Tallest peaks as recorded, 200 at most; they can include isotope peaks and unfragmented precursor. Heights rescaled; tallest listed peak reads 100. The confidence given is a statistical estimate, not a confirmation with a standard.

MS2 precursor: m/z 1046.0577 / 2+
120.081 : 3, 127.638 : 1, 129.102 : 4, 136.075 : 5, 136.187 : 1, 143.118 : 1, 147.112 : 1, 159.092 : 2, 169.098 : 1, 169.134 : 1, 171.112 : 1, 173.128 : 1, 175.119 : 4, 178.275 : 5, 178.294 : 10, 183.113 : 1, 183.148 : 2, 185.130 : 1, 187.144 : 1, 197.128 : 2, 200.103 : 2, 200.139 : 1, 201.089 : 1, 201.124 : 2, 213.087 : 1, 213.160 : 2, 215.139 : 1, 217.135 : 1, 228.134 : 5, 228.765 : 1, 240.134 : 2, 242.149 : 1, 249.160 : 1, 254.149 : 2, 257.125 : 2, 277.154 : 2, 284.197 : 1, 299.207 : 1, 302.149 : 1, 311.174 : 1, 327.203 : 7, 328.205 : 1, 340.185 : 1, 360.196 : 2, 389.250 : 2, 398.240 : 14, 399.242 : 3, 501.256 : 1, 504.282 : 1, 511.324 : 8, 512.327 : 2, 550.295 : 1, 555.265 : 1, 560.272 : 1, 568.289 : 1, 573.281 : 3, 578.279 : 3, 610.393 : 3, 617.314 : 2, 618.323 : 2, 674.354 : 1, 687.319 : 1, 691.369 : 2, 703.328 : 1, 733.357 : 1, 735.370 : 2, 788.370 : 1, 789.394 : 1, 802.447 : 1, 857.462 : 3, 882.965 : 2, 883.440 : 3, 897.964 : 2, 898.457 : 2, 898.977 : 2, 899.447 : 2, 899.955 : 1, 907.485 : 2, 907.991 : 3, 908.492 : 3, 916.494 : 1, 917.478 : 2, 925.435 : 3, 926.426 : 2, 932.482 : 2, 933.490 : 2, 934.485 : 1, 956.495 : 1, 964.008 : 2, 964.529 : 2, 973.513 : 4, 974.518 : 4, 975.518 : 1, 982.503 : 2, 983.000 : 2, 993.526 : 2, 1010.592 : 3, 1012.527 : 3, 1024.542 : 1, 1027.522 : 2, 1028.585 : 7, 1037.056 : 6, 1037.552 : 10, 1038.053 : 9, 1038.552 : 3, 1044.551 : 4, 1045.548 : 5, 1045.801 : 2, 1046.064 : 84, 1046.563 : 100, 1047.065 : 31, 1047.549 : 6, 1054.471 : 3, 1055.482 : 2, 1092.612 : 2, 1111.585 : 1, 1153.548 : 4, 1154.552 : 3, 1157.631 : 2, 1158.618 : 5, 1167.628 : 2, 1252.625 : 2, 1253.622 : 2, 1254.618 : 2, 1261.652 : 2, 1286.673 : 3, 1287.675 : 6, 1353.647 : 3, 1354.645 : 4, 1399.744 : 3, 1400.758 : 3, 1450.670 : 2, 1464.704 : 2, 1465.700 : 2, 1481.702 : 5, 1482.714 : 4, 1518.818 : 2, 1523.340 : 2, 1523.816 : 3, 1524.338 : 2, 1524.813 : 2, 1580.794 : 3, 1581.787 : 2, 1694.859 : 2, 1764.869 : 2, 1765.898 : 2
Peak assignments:
y1: 175.12
y4: 573.28
y5: 687.32
y6: 788.37
y7: 925.44
y8: 1054.47
y9: 1153.55
y10: 1252.63
y11: 1353.65
y12: 1481.70
y13: 1580.79
y15: 1764.87
y15 2+: 882.97
y16 2+: 932.48
b2: 228.13
b3: 327.20
b4: 398.24
b5: 511.32
b6: 610.39
b14: 1518.82
y4-H2O: 555.27
y12-NH3: 1464.70
a2: 200.14
a3: 299.21
precursor-H2O 2+: 1037.06
precursor-NH3 2+: 1037.55
int LVA: 284.20
Imm-W: 159.09
b3 13C: 328.21
b4 13C: 399.24
b5 13C: 512.33
precursor-NH3 2+ 13C: 1038.05
precursor-NH3 2+ 13C2: 1038.55
y8 13C: 1055.48
y9 13C: 1154.55
y10 13C: 1253.62
y10 13C2: 1254.62
y11 13C: 1354.65
y12-NH3 13C: 1465.70
y12 13C: 1482.71
y13 13C: 1581.79
Plausible peptides:
- (carb)-ALVALVQTVVEHTNPWDR [0.90]
Calculated mass: 2090.0909 Da | Intensity explained: 25% | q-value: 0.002 | Taxon: Mus musculus

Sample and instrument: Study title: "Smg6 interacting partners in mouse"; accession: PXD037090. The sample analysed here came from Mus musculus. Sample details: material: chromatoid body from testis; genotype: control (Smg6 floxed, Ngn3-Cre negative); extract: DDX4 immunoprecipitation (chromatoid body isolation). The digesting enzyme was trypsin. Fragmentation: HCD; instrument: LTQ Orbitrap Elite.